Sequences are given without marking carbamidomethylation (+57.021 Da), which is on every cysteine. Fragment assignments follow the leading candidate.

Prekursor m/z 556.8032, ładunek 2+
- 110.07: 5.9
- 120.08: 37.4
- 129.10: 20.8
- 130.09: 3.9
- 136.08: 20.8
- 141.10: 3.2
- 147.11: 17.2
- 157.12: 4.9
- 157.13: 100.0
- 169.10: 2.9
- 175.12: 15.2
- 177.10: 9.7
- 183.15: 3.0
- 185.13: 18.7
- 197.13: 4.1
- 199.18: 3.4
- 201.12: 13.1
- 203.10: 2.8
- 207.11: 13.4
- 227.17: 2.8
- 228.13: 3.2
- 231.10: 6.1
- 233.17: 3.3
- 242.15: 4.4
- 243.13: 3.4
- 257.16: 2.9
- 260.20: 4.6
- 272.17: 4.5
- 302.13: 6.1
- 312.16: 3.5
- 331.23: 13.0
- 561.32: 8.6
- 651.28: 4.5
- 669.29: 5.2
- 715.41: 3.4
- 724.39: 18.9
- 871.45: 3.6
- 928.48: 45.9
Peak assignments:
147.11 y(1)
260.20 y(2)
331.23 y(3)
561.32 y(5)
724.39 y(6)
871.45 y(7)
928.48 y(8)
185.13 b(2)
242.15 b(3)
129.10 y(1)-18
130.09 y(1)-17
157.13 a(2)
203.10 internal-TE-28
231.10 internal-TE
302.13 internal-TEA
120.08 imm F
136.08 imm Y
Proposed peptide: AIGFYTEAIK
Certainty: secure, 99%
Lower-ranked matches: none
Mods: none | Molecular formula: C53H81N11O15 | Precursor mass error: +0.4 ppm | Matched intensity: 74% | Bond coverage: 7 of 9 | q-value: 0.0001 | Protein: Amidase domain-containing protein (A0A3Q7FSL1) | Residues: 502-511 | Species: Solanum lycopersicum | Order not shown by the fragments: A1-I2, T6-E7

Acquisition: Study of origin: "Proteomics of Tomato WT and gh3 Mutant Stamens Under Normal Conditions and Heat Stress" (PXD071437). Taxonomy: Solanum lycopersicum. Sample conditions: strain: Micro-Tom; material: stamens from 10 mm floral buds. Digest: trypsin. The measurements were made on Q Exactive.